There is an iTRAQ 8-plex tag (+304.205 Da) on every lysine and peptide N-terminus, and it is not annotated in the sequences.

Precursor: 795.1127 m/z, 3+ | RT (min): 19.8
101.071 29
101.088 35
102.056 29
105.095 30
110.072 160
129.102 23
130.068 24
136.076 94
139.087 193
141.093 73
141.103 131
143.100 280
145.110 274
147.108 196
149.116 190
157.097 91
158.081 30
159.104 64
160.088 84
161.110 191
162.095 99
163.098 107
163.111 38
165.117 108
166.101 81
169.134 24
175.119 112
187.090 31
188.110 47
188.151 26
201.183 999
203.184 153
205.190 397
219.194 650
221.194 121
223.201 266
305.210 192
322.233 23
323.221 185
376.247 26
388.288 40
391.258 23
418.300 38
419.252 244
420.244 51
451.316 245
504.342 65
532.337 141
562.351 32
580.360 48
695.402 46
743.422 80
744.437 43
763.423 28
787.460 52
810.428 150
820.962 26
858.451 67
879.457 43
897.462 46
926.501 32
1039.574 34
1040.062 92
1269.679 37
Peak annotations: 451.316 y(1), 580.360 y(2), 743.422 y(3), 858.451 y(4), 787.460 y(8)^2, 926.501 y(10)^2, 419.252 b(1), 532.337 b(2), 695.402 b(3), 810.428 b(4), 897.462 b(5), 820.962 b(9)^2, 562.351 y(2)-H2O, 879.457 b(5)-H2O, 391.258 a(1), 504.342 a(2), 102.056 Imm-E, 136.076 Imm-Y, 305.210 cleaved tag
Best match: NIYDSPVKDYEK
ID confidence: 99%
Modified residues: only the fixed ones; Elemental formula: C87[13C]21H171N24[15N]3O32; Error: -1.5 ppm; Organism: Acanthochromis polyacanthus

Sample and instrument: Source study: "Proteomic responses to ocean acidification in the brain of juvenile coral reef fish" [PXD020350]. Species sampled: Acanthochromis polyacanthus. Recorded for this sample: material: whole brain; time: juvenile, 5 weeks old; extract: protein, tryptic peptides, SCX fractionated; mixed channels: control and elevated CO2 (short-term, long-term, inter-generational) for sensitive and tolerant parental phenotypes. Digestion enzyme: trypsin. What were the spectra measured on? Q Exactive HF.